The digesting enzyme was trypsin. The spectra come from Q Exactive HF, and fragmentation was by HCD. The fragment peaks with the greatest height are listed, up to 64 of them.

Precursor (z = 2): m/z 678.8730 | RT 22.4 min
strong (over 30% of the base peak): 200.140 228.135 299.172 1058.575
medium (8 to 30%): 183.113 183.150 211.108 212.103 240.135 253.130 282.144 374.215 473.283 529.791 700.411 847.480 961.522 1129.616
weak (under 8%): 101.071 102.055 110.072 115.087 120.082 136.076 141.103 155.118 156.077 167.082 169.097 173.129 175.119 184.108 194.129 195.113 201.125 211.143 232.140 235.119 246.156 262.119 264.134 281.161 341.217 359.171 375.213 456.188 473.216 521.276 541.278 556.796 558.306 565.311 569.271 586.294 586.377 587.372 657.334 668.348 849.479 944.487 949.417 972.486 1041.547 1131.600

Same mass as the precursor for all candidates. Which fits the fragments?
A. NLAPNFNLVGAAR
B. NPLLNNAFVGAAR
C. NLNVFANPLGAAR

Selected: A, NLAPNFNLVGAAR.

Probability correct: 0.99
Peaks accounted for: imm(F) (120.082), AP-CO internal (141.103), AP internal (169.097), y1 (175.119), PN-CO internal (184.108), a2 (200.140), b2-NH3 (211.108), PN internal (212.103), b2 (228.135), y2 (246.156), NF internal (262.119), b3-H2O (281.161), b3-NH3 (282.144), b3 (299.172), LVGA internal (341.217), PNF internal (359.171), y4 (374.215), PNFN internal (473.216), y5 (473.283), y10-NH3++ (521.276), y10++ (529.791), y11-NH3++ (556.796), y11++ (565.311), b6 (657.334), y7 (700.411), y8 (847.480), y9-NH3 (944.487), y9 (961.522), y10-NH3 (1041.547), y10 (1058.575), y11 (1129.616)